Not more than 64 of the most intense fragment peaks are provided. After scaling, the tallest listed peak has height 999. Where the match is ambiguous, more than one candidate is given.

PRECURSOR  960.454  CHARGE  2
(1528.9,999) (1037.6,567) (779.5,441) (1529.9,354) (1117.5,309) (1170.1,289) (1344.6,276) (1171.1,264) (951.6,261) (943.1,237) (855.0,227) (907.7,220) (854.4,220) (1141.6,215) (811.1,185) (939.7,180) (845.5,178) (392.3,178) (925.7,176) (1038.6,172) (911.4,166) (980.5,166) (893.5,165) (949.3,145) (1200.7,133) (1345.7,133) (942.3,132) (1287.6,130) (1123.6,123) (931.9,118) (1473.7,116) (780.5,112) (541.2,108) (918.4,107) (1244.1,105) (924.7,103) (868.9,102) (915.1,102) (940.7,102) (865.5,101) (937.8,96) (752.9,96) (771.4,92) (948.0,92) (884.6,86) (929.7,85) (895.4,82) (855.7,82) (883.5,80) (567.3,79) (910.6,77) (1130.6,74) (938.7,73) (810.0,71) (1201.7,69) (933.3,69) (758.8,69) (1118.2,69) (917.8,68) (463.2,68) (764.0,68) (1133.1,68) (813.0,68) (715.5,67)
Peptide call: VLSFEGSYGSNPDSGYLK, 99%
Bonds covered: 11 of 17 | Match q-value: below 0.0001 | Order not shown by the fragments: V1-L2, P12-D13, S14-K18
Identified fragments:
(1528.9,999) [?] (1037.6,567) [y10] (779.5,441) [y7] (1529.9,354) [?] (1117.5,309) [?] (1170.1,289) [?] (1344.6,276) [y13] (1171.1,264) [?] (951.6,261) [parent-H2O^2] (943.1,237) [?] (855.0,227) [?] (907.7,220) [?] (854.4,220) [y16^2] (1141.6,215) [b11] (811.1,185) [y15^2] (939.7,180) [?] (845.5,178) [?] (392.3,178) [?] (925.7,176) [?] (1038.6,172) [y10 13C] (911.4,166) [?] (980.5,166) [y9] (893.5,165) [y8] (949.3,145) [?] (1200.7,133) [y11] (1345.7,133) [y13 13C] (942.3,132) [?] (1287.6,130) [y12] (1123.6,123) [b11-H2O] (931.9,118) [?] (1473.7,116) [y14] (780.5,112) [y7 13C] (541.2,108) [?] (918.4,107) [?] (1244.1,105) [?] (924.7,103) [?] (868.9,102) [?] (915.1,102) [?] (940.7,102) [?] (865.5,101) [b8-H2O] (937.8,96) [?] (752.9,96) [?] (771.4,92) [?] (948.0,92) [?] (884.6,86) [?] (929.7,85) [?] (895.4,82) [?] (855.7,82) [?] (883.5,80) [b8] (567.3,79) [y5] (910.6,77) [?] (1130.6,74) [?] (938.7,73) [?] (810.0,71) [?] (1201.7,69) [y11 13C] (933.3,69) [?] (758.8,69) [?] (1118.2,69) [?] (917.8,68) [?] (463.2,68) [y4-NH3] (764.0,68) [?] (1133.1,68) [?] (813.0,68) [?] (715.5,67) [?]

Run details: Sample source (organism): Eubacterium limosum. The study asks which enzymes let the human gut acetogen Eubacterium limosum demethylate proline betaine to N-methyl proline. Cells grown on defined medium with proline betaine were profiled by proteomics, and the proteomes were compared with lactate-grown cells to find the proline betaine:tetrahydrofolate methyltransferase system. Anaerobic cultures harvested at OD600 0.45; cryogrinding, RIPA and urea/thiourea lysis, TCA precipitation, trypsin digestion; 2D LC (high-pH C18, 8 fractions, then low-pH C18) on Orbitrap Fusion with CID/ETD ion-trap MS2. Sample details: strain: ATCC 8486; material: cells; medium: defined medium with 50 mM proline betaine; treatment: growth substrate proline betaine. Enzyme used for proteolysis: trypsin. Measurements were performed with Orbitrap Fusion as the instrument. Fragment masses are of low resolution, good to about 0.5 m/z.